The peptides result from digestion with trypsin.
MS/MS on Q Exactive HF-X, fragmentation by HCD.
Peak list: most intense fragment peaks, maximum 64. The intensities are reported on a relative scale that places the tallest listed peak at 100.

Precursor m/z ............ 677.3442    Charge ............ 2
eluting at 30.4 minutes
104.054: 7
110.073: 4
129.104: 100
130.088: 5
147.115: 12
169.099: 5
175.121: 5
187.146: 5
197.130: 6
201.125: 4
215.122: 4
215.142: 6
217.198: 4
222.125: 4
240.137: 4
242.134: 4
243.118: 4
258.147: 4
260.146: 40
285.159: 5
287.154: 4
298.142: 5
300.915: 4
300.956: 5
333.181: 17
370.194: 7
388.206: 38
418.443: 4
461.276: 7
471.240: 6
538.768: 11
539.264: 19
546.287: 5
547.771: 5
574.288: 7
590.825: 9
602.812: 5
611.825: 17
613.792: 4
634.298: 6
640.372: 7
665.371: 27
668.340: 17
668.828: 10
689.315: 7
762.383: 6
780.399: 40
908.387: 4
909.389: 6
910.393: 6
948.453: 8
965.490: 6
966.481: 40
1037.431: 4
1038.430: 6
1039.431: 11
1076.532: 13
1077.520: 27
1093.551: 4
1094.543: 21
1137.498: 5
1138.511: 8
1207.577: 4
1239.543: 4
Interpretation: MKQWN(+0.98)GFKGEK
Estimated probability: 99%
Mods: deamidation on N5
Formula: C61H92N16O17S
Precursor mass error: +14.1 ppm
Intensity explained: 74%
Bond coverage: 8 of 10
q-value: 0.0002
Protein: Formate acetyltransferase (pflB, A0AAW9KBM5)
Organism: Carnobacterium maltaromaticum
Neutral mass: 1352.674 Da
Order taken from the database: G6-F7, G9-E10
Marked peaks:
imm M 104.054
y1-H2O 129.104
y1-NH3 130.088
y1 147.115
b2-H2O 242.134
b2-NH3 243.118
y2-H2O 258.147
b2 260.146
y3 333.181
b3-H2O 370.194
b3 388.206
y4 461.276
y9-H2O^2 538.768
y9-NH3^2 539.264
y9^2 547.771
b4 574.288
y10-H2O^2 602.812
y10^2 611.825
y6 665.371
precursor-H2O^2 668.340
precursor-NH3^2 668.828
b5 689.315
y7-H2O 762.383
y7 780.399
y8 966.481
y9-H2O 1076.532
y9-NH3 1077.520
y9 1094.543
b10 1207.577